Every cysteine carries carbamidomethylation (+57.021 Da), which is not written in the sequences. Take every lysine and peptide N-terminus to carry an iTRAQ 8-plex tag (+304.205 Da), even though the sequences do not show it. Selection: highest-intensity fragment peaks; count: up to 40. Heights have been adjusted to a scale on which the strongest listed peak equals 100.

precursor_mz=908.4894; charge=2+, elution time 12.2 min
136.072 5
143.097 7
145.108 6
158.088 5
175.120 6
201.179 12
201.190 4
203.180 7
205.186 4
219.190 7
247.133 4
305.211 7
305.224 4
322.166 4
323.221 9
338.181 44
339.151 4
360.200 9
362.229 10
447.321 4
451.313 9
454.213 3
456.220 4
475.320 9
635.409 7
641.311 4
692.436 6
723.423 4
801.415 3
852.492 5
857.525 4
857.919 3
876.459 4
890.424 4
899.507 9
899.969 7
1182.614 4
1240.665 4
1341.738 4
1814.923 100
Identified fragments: 451.313: y1 | 635.409: y3 | 692.436: y4 | 1240.665: y9 | 362.229: b1 | 475.320: b2 | 723.423: b4 | 852.492: b5 | 447.321: a2 | 899.507: prec-H2O++
Proposed sequence: GITFENSAGPSK 0.99
Mods: only the fixed ones
Intensity explained: 19%
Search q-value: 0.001
Protein's organism: Arachis hypogaea
Observed mass: 1814.964 Da

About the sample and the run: The sample was taken from Arachis hypogaea. Conditions of this sample: run type: fraction series; material: shell; extract: high-pH reversed-phase peptide fraction; itraq channels: mixed treatment conditions. Digested with trypsin. Instrument = TripleTOF 5600.